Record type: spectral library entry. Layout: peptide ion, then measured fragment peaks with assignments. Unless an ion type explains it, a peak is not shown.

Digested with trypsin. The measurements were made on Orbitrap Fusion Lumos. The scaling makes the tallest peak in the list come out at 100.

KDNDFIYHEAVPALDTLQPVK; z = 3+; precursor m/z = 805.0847
x: 110.071, relInt: 40, assignment: imm H
x: 129.102, relInt: 17, assignment: y1-H2O
x: 130.086, relInt: 4, assignment: y1-NH3
x: 136.075, relInt: 9, assignment: imm Y
x: 141.102, relInt: 7, assignment: internal-PA-CO
x: 147.113, relInt: 11, assignment: y1
x: 169.097, relInt: 13, assignment: internal-PA
x: 169.133, relInt: 6, assignment: internal-VP-CO
x: 197.128, relInt: 4, assignment: internal-VP
x: 226.117, relInt: 4, assignment: b2-H2O
x: 246.180, relInt: 4, assignment: y2
x: 267.108, relInt: 5, assignment: internal-HE
x: 282.181, relInt: 7, assignment: internal-PAL
x: 301.128, relInt: 6, assignment: internal-YH
x: 320.132, relInt: 4, assignment: internal-HEA-H2O
x: 338.143, relInt: 5, assignment: internal-HEA
x: 343.234, relInt: 31, assignment: y3
x: 397.206, relInt: 24, assignment: internal-EAVP
x: 430.171, relInt: 7, assignment: internal-YHE
x: 453.283, relInt: 7, assignment: y4-H2O
x: 454.267, relInt: 14, assignment: y4-NH3
x: 473.199, relInt: 7, assignment: b4
x: 498.254, relInt: 8, assignment: internal-PALDT
x: 501.211, relInt: 6, assignment: internal-YHEA
x: 584.374, relInt: 5, assignment: y5
x: 611.340, relInt: 8, assignment: internal-PALDTL
x: 685.422, relInt: 12, assignment: y6
x: 716.330, relInt: 5, assignment: b6-NH3
x: 733.349, relInt: 14, assignment: b6
x: 800.451, relInt: 12, assignment: y7
x: 879.390, relInt: 8, assignment: b7-NH3
x: 896.413, relInt: 46, assignment: b7
x: 913.530, relInt: 9, assignment: y8
x: 984.570, relInt: 15, assignment: y9
x: 1005.474, relInt: 12, assignment: a8
x: 1016.446, relInt: 6, assignment: b8-NH3
x: 1033.473, relInt: 53, assignment: b8
x: 1081.623, relInt: 100, assignment: y10
x: 1134.519, relInt: 18, assignment: a9
x: 1145.492, relInt: 14, assignment: b9-NH3
x: 1162.514, relInt: 88, assignment: b9
x: 1180.692, relInt: 7, assignment: y11
x: 1205.554, relInt: 8, assignment: a10
x: 1216.536, relInt: 10, assignment: b10-NH3
x: 1233.550, relInt: 85, assignment: b10
x: 1251.734, relInt: 5, assignment: y12
x: 1304.621, relInt: 14, assignment: a11
x: 1332.618, relInt: 32, assignment: b11
x: 1811.857, relInt: 4, assignment: b16-H2O
Conf.: 99%

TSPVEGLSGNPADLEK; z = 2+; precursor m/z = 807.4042
x: 129.102, relInt: 7, assignment: y1-H2O
x: 130.086, relInt: 5, assignment: y1-NH3
x: 147.113, relInt: 12, assignment: y1
x: 157.097, relInt: 3, assignment: internal-SP-CO
x: 161.092, relInt: 10, assignment: a2
x: 169.133, relInt: 96, assignment: internal-PV-CO
x: 171.076, relInt: 4, assignment: b2-H2O
x: 185.092, relInt: 4, assignment: internal-SP
x: 189.086, relInt: 8, assignment: b2
x: 197.128, relInt: 60, assignment: internal-PV
x: 201.124, relInt: 5, assignment: internal-LS
x: 229.118, relInt: 7, assignment: internal-VE
x: 243.134, relInt: 3, assignment: internal-LE
x: 258.143, relInt: 10, assignment: a3
x: 266.149, relInt: 5, assignment: internal-SPV-H2O
x: 268.128, relInt: 24, assignment: b3-H2O
x: 276.154, relInt: 13, assignment: y2
x: 284.124, relInt: 31, assignment: internal-PAD
x: 284.160, relInt: 7, assignment: internal-SPV
x: 286.139, relInt: 8, assignment: b3
x: 300.157, relInt: 4, assignment: internal-EGL
x: 326.170, relInt: 50, assignment: internal-PVE
x: 358.161, relInt: 3, assignment: internal-DLE
x: 383.194, relInt: 38, assignment: internal-PVEG
x: 389.237, relInt: 19, assignment: y3
x: 397.207, relInt: 7, assignment: internal-PADL
x: 413.204, relInt: 3, assignment: y8-H2O++
x: 486.260, relInt: 3, assignment: y4-H2O
x: 504.266, relInt: 24, assignment: y4
x: 526.249, relInt: 16, assignment: internal-PADLE
x: 583.311, relInt: 7, assignment: internal-PVEGLS
x: 654.341, relInt: 4, assignment: y6-H2O
x: 672.355, relInt: 97, assignment: y6
x: 786.400, relInt: 12, assignment: y7
x: 843.418, relInt: 45, assignment: y8
x: 930.451, relInt: 100, assignment: y9
x: 1043.535, relInt: 20, assignment: y10
x: 1083.523, relInt: 6, assignment: y11-NH3
x: 1100.559, relInt: 96, assignment: y11
x: 1211.588, relInt: 25, assignment: y12-H2O
x: 1229.597, relInt: 81, assignment: y12
x: 1328.674, relInt: 14, assignment: y13
x: 1425.719, relInt: 28, assignment: y14
Conf.: 99%